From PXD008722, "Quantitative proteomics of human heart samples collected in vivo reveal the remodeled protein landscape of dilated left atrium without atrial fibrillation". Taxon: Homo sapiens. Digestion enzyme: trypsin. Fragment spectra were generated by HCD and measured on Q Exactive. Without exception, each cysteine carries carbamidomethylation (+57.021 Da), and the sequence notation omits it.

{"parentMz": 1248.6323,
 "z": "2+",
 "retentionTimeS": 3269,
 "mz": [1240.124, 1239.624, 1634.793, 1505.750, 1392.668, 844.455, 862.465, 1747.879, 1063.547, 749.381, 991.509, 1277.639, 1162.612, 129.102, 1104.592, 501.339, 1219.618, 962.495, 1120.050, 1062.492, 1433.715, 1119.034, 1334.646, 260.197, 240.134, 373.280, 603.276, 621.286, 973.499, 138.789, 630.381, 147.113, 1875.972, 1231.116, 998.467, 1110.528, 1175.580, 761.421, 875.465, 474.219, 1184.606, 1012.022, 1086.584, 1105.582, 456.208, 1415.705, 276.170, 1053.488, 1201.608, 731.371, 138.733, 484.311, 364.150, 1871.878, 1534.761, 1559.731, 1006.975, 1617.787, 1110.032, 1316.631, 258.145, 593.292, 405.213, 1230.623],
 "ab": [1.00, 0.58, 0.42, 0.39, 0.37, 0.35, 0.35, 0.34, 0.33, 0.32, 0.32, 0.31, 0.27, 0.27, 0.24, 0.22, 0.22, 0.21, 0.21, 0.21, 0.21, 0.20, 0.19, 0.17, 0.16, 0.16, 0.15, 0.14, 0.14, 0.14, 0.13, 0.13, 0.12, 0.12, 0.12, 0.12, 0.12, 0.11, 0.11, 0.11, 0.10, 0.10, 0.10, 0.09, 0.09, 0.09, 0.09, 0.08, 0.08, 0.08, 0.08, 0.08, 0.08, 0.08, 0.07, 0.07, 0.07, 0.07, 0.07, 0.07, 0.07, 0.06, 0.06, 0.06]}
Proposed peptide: EKSEFKLELDDVTSNMEQIIK
Confidence in the match: confident, 99%
Alternative assignments: n/a
Formula: C108H178N26O39S; Error: +1.4 ppm; Share of listed intensity explained: 92%; Bonds covered: 18 of 20
Marked peaks: y(1)-H2O 129.102 | y(1) 147.113 | b(2)-H2O 240.134 | b(2) 258.145 | y(2) 260.197 | int FK 276.170 | int SEF 364.150 | y(3) 373.280 | int EFK 405.213 | b(4)-H2O 456.208 | b(4) 474.219 | y(4)-NH3 484.311 | y(4) 501.339 | a(5) 593.292 | b(5)-H2O 603.276 | b(5) 621.286 | y(5) 630.381 | b(6)-H2O 731.371 | b(6) 749.381 | y(6) 761.421 | b(7)-H2O 844.455 | b(7) 862.465 | y(7) 875.465 | y(8) 962.495 | b(8)-H2O 973.499 | b(8) 991.509 | b(17)^2 998.467 | y(17)^2 1012.022 | b(18)-H2O^2 1053.488 | b(18)^2 1062.492 | y(9) 1063.547 | b(9)-H2O 1086.584 | b(9) 1104.592 | b(19)-H2O^2 1110.032 | b(19)-NH3^2 1110.528 | b(19)^2 1119.034 | y(19)^2 1120.050 | y(10) 1162.612 | b(20)^2 1175.580 | b(10)-H2O 1201.608 | b(10) 1219.618 | precursor-H2O^2 1239.624 | precursor-NH3^2 1240.124 | y(11) 1277.639 | b(11)-H2O 1316.631 | b(11) 1334.646 | y(12) 1392.668 | b(12)-H2O 1415.705 | b(12) 1433.715 | y(13) 1505.750 | b(13) 1534.761 | y(14) 1634.793 | y(15) 1747.879 | y(16) 1875.972